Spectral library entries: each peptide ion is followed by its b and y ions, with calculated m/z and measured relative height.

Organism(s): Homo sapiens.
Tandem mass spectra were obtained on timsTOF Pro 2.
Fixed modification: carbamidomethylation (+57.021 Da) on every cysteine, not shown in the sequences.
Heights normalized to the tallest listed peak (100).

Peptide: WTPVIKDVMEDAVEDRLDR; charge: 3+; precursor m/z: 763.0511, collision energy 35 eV
m/z 1000.510 (100) (y(17)^2)
m/z 973.506 (12) (y(8))
m/z 951.983 (26) (y(16)^2)
m/z 939.530 (21) (b(8))
m/z 902.469 (66) (y(7))
m/z 902.449 (37) (y(15)^2)
m/z 845.907 (82) (y(14)^2)
m/z 781.859 (51) (y(13)^2)
m/z 724.346 (54) (y(12)^2)
m/z 674.812 (56) (y(11)^2)
m/z 674.358 (35) (y(5))
m/z 609.291 (43) (y(10)^2)
m/z 559.331 (79) (y(4))
m/z 544.770 (40) (y(9)^2)
m/z 487.257 (73) (y(8)^2)
m/z 484.255 (64) (b(4))
m/z 385.187 (26) (b(3))
m/z 337.683 (23) (y(5)^2)
m/z 288.134 (45) (b(2))
m/z 280.169 (85) (y(4)^2)

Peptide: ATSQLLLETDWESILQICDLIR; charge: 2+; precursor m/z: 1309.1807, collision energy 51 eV
m/z 1660.836 (11) (y(13))
m/z 1387.674 (17) (b(12))
m/z 1359.730 (28) (y(11))
m/z 1258.631 (100) (b(11))
m/z 1230.688 (44) (y(10))
m/z 1143.655 (24) (y(9))
m/z 1072.552 (23) (b(10))
m/z 1030.571 (31) (y(8))
m/z 917.487 (29) (y(7))
m/z 856.477 (26) (b(8))
m/z 727.435 (59) (b(7))
m/z 676.345 (41) (y(5))
m/z 614.351 (32) (b(6))
m/z 516.314 (24) (y(4))

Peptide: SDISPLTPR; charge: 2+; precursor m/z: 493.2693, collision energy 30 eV
m/z 898.499 (24) (y(8))
m/z 783.472 (4) (y(7))
m/z 714.367 (4) (b(7))
m/z 670.388 (100) (y(6))
m/z 583.356 (80) (y(5))
m/z 500.235 (14) (b(5))
m/z 486.303 (37) (y(4))
m/z 403.182 (18) (b(4))
m/z 373.219 (19) (y(3))
m/z 316.150 (34) (b(3))
m/z 272.172 (10) (y(2))
m/z 203.066 (26) (b(2))

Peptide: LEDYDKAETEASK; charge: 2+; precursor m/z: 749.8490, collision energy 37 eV
m/z 1194.516 (33) (b(10))
m/z 1141.537 (16) (y(10))
m/z 978.474 (14) (y(9))
m/z 835.383 (33) (b(7))
m/z 735.352 (73) (y(7))
m/z 664.315 (100) (y(6))
m/z 636.251 (40) (b(5))
m/z 535.272 (49) (y(5))
m/z 358.161 (77) (b(3))
m/z 243.134 (50) (b(2))
m/z 234.145 (14) (y(2))

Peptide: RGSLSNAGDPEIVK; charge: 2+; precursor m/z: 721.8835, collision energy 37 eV
m/z 1296.654 (26) (b(13))
m/z 1229.637 (26) (y(12))
m/z 1197.586 (24) (b(12))
m/z 1084.502 (56) (b(11))
m/z 955.459 (58) (b(10))
m/z 858.406 (41) (b(9))
m/z 828.446 (12) (y(8))
m/z 743.379 (35) (b(8))
m/z 686.358 (12) (b(7))
m/z 585.361 (100) (y(5))
m/z 501.278 (26) (b(5))

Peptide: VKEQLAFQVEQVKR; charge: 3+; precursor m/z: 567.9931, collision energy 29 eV
m/z 1217.700 (7) (y(10))
m/z 1104.616 (36) (y(9))
m/z 1033.579 (32) (y(8))
m/z 944.520 (41) (b(8))
m/z 886.510 (7) (y(7))
m/z 816.461 (16) (b(7))
m/z 801.952 (45) (y(13)^2)
m/z 758.452 (35) (y(6))
m/z 737.904 (45) (y(12)^2)
m/z 669.393 (49) (b(6))
m/z 659.383 (100) (y(5))
m/z 609.354 (49) (y(10)^2)
m/z 598.356 (25) (b(5))
m/z 552.812 (51) (y(9)^2)
m/z 530.341 (60) (y(4))
m/z 517.293 (45) (y(8)^2)
m/z 485.272 (16) (b(4))
m/z 472.764 (39) (b(8)^2)
m/z 402.282 (35) (y(3))
m/z 379.730 (23) (y(6)^2)
m/z 357.213 (35) (b(3))
m/z 303.214 (56) (y(2))
m/z 228.171 (15) (b(2))

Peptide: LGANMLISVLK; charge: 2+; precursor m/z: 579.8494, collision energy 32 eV
m/z 1045.607 (49) (y(10))
m/z 988.586 (31) (y(9))
m/z 803.506 (20) (y(7))
m/z 672.465 (82) (y(6))
m/z 559.381 (15) (y(5))
m/z 487.233 (100) (b(5))
m/z 446.297 (34) (y(4))
m/z 356.193 (14) (b(4))

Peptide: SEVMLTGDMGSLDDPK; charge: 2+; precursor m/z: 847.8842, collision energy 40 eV
m/z 1379.618 (67) (y(13))
m/z 1248.578 (47) (y(12))
m/z 1135.494 (36) (y(11))
m/z 1034.446 (43) (y(10))
m/z 1021.433 (100) (b(10))
m/z 964.411 (14) (b(9))
m/z 862.398 (10) (y(8))
m/z 731.357 (44) (y(7))
m/z 674.336 (44) (y(6))
m/z 661.323 (24) (b(6))
m/z 560.275 (30) (b(5))
m/z 474.219 (11) (y(4))
m/z 447.191 (11) (b(4))
m/z 316.150 (55) (b(3))
m/z 244.166 (62) (y(2))

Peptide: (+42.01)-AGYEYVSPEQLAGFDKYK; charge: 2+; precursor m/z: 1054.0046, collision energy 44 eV
m/z 1481.763 (22) (y(13))
m/z 1382.695 (100) (y(12))
m/z 1350.621 (17) (b(12))
m/z 1198.610 (66) (y(10))
m/z 941.509 (17) (y(8))
m/z 757.388 (48) (y(6))
m/z 725.314 (91) (b(6))
m/z 626.246 (76) (b(5))
m/z 463.182 (84) (b(4))
m/z 438.271 (81) (y(3))

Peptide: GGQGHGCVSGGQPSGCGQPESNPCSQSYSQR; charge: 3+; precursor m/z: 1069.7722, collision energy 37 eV
m/z 1539.649 (47) (y(13))
m/z 1409.554 (35) (b(28)^2)
m/z 1284.506 (37) (b(26)^2)
m/z 1266.528 (26) (b(14))
m/z 1228.004 (39) (y(23)^2)
m/z 1176.961 (46) (b(24)^2)
m/z 1112.479 (25) (y(9))
m/z 1096.945 (56) (b(23)^2)
m/z 1082.443 (21) (b(12))
m/z 1063.437 (42) (y(19)^2)
m/z 1048.419 (15) (b(22)^2)
m/z 991.397 (31) (b(21)^2)
m/z 971.394 (23) (y(17)^2)
m/z 954.385 (43) (b(11))
m/z 947.881 (23) (b(20)^2)
m/z 862.868 (24) (y(15)^2)
m/z 855.396 (27) (y(7))
m/z 840.342 (10) (b(9))
m/z 834.834 (59) (b(18)^2)
m/z 770.804 (10) (b(17)^2)
m/z 770.328 (20) (y(13)^2)
m/z 768.363 (10) (y(6))
m/z 662.278 (14) (b(15)^2)
m/z 640.305 (26) (y(5))
m/z 556.743 (59) (y(9)^2)
m/z 390.210 (100) (y(3))
m/z 303.178 (27) (y(2))

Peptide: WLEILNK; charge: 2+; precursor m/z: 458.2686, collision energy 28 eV
m/z 729.451 (71) (y(6))
m/z 616.366 (45) (y(5))
m/z 487.324 (79) (y(4))
m/z 429.213 (44) (b(3))
m/z 374.240 (44) (y(3))
m/z 261.156 (100) (y(2))

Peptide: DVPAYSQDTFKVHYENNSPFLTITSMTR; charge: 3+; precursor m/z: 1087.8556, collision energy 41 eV
m/z 1475.706 (36) (y(25)^2)
m/z 1440.187 (31) (y(24)^2)
m/z 1358.655 (29) (y(23)^2)
m/z 1351.653 (28) (b(12))
m/z 1166.624 (13) (y(10))
m/z 1048.471 (100) (b(18)^2)
m/z 1004.955 (16) (b(17)^2)
m/z 977.421 (87) (b(9))
m/z 890.912 (49) (b(15)^2)
m/z 809.419 (79) (y(7))
m/z 708.371 (29) (y(6))
m/z 595.287 (45) (y(5))
m/z 546.256 (45) (b(5))
m/z 383.193 (35) (b(4))

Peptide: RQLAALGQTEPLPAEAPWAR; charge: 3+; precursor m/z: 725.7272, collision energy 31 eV
m/z 1278.716 (13) (b(12))
m/z 1107.595 (47) (y(10))
m/z 1068.580 (36) (b(10))
m/z 1010.542 (38) (y(9))
m/z 897.458 (83) (y(8))
m/z 838.489 (50) (b(8))
m/z 653.409 (19) (b(6))
m/z 583.320 (36) (b(11)^2)
m/z 554.301 (38) (y(10)^2)
m/z 540.325 (15) (b(5))
m/z 529.288 (27) (y(4))
m/z 449.233 (100) (y(8)^2)
m/z 355.719 (64) (b(7)^2)

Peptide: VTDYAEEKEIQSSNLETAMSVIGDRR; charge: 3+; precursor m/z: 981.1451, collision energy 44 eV
m/z 1635.812 (51) (y(15))
m/z 1421.680 (32) (y(25)^2)
m/z 1371.156 (62) (y(24)^2)
m/z 1234.621 (36) (y(11))
m/z 1232.111 (14) (y(22)^2)
m/z 1196.592 (16) (y(21)^2)
m/z 1132.071 (66) (y(20)^2)
m/z 1004.531 (70) (y(9))
m/z 1003.502 (56) (y(18)^2)
m/z 818.410 (100) (y(15)^2)
m/z 808.336 (36) (b(7))
m/z 679.293 (49) (b(6))
m/z 589.782 (62) (b(10)^2)
m/z 503.268 (38) (y(4))